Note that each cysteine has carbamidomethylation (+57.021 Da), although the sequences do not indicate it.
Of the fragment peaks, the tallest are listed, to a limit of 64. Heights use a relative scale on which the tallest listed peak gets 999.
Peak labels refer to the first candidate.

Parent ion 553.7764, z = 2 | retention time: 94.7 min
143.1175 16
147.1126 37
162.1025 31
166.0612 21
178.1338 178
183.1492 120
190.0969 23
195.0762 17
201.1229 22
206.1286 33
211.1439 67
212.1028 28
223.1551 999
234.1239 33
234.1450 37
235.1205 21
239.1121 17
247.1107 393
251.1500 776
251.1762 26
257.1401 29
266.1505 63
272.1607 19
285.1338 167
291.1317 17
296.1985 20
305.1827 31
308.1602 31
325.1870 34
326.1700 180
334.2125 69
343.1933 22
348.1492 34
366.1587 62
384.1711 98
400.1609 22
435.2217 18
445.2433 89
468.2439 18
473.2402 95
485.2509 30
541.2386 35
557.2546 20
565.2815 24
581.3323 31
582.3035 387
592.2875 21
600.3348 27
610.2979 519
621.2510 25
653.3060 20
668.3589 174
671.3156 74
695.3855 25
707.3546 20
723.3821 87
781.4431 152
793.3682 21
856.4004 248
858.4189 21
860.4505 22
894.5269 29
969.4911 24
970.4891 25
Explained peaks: y2 247.1107 | y3 384.1711 | y7 856.4004 | y8 969.4911 | y8^2 485.2509 | b2 251.1500 | b6 723.3821 | b7 860.4505 | y3-18 366.1587 | a2 223.1551 | a6 695.3855 | int. LP-28 183.1492 | int. LP 211.1439 | int. HP 235.1205 | int. FH-28 257.1401 | int. FH 285.1338 | int. PLD 326.1700 | int. DFH 400.1609 | int. PLDF 473.2402 | int. PLDFH 610.2979 | int. PLDFHP 707.3546 | y8 M+1 970.4891
Candidates:
- HLPLDFHPM: probable
Mods: none; Error: +0.3 ppm; Matched intensity: 66%; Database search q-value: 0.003; Precursor neutral mass: 1105.538 Da; Specificity: one end was not made by the enzyme; Stretches of unproven order: P3-F6, P8-M9

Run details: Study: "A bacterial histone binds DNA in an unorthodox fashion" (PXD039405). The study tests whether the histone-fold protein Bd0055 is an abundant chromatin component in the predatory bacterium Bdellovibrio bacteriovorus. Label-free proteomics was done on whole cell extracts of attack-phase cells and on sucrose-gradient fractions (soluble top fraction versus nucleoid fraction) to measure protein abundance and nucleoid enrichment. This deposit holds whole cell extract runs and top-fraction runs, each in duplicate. Sample details: organism: Bdellovibrio bacteriovorus; material: cells; extract: whole cell extract; method: Q Exactive, HCD, 120 min gradient. The peptides result from digestion with trypsin. Fragmentation type: HCD.